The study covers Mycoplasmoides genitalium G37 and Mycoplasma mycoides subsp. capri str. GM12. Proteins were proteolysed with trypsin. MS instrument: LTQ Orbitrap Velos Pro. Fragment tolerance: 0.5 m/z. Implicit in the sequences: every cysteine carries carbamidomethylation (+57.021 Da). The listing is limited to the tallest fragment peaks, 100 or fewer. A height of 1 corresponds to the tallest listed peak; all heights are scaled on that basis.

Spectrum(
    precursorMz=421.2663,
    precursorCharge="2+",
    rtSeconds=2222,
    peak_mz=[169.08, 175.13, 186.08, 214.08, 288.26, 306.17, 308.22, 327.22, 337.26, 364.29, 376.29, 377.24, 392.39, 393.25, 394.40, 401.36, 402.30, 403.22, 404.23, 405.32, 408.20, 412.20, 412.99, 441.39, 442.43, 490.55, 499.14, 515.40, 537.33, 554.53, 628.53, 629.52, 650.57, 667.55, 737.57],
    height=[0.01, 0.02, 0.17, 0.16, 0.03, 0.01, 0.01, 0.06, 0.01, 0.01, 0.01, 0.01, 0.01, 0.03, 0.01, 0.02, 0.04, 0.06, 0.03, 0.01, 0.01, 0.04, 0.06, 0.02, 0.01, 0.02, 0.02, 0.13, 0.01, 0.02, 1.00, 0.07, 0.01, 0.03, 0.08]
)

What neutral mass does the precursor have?
With 1.00728 as the proton mass, (m/z − 1.00728) × 2 = 840.518 Da.

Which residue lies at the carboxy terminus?
Arginine [R].

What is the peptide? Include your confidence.
NVINLIR
Estimated confidence: 99%

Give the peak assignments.
175.13,y1
288.26,y2
515.40,y4
628.53,y5
214.08,b2
327.22,b3
554.53,b5
667.55,b6
186.08,a2
629.52,y5 13C

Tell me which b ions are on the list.
b2, b3, b5 and b6.